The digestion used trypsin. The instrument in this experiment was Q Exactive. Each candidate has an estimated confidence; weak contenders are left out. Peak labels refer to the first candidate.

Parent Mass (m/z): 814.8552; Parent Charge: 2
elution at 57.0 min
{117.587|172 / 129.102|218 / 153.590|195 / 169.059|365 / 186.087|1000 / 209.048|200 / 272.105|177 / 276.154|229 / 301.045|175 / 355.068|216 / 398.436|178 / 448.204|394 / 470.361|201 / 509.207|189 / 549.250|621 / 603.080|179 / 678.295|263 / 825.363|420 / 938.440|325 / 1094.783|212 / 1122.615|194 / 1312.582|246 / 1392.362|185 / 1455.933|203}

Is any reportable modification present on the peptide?
Negative.

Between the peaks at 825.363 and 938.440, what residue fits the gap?
The step is 113.077; leucine or isoleucine (L/I) has residue mass 113.084 and matches it.

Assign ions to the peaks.
mz,ion
276.15,y2 +EK
448.20,y4 +GD
549.25,y5 +T
678.30,y6 +E
825.36,y7 +F
938.44,y8 +L
1312.58,y12
186.09,b2 +AN
129.10,y1-H2O
169.06,b2-NH3

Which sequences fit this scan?
ANMDTSALFETGDEK
Posterior probability: 99%

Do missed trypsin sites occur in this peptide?
None were missed.

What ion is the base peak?
The peak at m/z 186.087 is b2: the first 2 residues (AN), charge 1+.